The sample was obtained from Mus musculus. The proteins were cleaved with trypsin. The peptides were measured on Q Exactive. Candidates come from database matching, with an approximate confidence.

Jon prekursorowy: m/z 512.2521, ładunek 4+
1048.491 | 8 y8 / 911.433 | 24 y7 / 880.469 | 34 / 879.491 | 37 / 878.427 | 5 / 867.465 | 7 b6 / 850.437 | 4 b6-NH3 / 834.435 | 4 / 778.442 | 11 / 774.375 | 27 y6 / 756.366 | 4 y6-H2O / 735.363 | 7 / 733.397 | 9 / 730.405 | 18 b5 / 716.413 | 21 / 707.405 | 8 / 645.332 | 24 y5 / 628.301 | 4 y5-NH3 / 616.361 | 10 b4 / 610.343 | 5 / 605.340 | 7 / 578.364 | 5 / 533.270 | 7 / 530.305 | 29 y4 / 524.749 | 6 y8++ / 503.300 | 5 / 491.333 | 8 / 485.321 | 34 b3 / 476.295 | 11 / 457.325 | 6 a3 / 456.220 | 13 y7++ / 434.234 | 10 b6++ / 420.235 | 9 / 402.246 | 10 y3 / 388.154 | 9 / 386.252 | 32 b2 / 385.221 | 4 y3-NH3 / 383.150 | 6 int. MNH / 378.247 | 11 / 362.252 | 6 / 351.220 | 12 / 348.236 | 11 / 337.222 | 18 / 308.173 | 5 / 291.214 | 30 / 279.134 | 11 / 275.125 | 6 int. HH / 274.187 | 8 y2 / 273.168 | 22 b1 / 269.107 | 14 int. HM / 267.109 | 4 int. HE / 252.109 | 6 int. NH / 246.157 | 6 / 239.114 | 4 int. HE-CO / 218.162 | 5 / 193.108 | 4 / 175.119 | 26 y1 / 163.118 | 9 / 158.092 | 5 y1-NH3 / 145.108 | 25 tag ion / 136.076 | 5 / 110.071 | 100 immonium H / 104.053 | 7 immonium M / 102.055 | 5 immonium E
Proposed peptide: [iTRAQ4plex]-QLVMNHMHHEDQQVR (confidence 0.99)
Formula: C82[13C]3H136N29[15N]O25S2
Calculated monoisotopic mass: 2044.9805 Da
Cleavages seen: 14 of 14
Protein match: V-type proton ATPase subunit H (Atp6v1h, Q8BVE3)
Species: Mus musculus
Measured neutral mass: 2044.979 Da